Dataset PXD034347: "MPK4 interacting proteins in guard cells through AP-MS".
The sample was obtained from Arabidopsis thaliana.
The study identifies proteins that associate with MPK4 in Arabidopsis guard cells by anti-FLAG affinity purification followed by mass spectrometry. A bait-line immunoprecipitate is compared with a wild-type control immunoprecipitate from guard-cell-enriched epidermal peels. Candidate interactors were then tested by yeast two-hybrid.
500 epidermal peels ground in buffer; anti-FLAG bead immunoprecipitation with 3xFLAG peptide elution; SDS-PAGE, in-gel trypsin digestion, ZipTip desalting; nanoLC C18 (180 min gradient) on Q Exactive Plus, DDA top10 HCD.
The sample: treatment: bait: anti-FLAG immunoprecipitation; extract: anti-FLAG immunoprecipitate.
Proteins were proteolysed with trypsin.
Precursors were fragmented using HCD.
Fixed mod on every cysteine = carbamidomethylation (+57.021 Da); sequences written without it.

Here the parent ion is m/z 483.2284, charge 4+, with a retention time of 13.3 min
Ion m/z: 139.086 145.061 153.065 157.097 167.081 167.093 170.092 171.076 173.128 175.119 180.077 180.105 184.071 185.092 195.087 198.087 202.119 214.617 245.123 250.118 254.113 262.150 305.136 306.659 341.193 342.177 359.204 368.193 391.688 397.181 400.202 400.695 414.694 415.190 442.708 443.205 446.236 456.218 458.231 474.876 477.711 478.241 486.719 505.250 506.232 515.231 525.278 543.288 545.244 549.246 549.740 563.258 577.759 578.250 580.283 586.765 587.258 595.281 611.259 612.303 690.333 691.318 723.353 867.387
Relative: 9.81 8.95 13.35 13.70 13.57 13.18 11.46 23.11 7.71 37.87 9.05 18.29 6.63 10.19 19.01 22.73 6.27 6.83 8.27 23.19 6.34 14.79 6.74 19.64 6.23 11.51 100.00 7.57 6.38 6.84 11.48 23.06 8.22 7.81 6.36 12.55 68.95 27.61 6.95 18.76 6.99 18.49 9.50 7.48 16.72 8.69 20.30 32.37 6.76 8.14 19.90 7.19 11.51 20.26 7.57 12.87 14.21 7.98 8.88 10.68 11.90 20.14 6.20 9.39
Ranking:
* QSLGHGQHGSGSGQS[Dehydrated]PSPSR (fair)
* QSLGHGQHGSGS[Dehydrated]GQSPSPSR (speculative)
The site of the modification is ambiguous.
Precursor neutral mass: 1928.884 Da
Ion assignments, taking the likeliest candidate: {"y1 +R": 175.12, "y2 +S": 262.15, "y3 +P": 359.20, "y3^2": 180.11, "y4 +S": 446.24, "y5 +P": 543.29, "y6 +S[Dehydrated]": 612.30, "y6^2": 306.66, "b6": 580.28, "y2-NH3": 245.12, "y3-H2O": 341.19, "y3-NH3": 342.18, "y4-H2O^2": 214.62, "y5-H2O": 525.28, "y6-NH3": 595.28, "y9-NH3": 867.39, "b2-H2O": 198.09, "b4-H2O": 368.19, "b5-H2O": 505.25, "b5-NH3": 506.23, "b6-NH3": 563.26, "b7-H2O": 690.33, "b7-NH3": 691.32, "b8-NH3^2": 414.69, "b9-NH3^2": 443.21, "b10-NH3^2": 486.72, "b11-NH3^2": 515.23, "b13-H2O^2": 586.77, "b13-NH3^2": 587.26, "internal-S[Dehydrated]P-CO": 139.09, "internal-GS": 145.06, "internal-PS-CO": 157.10, "internal-S[Dehydrated]P": 167.08, "internal-GH-CO": 167.09, "internal-PS": 185.09, "internal-GH": 195.09, "internal-S[Dehydrated]PS": 254.11}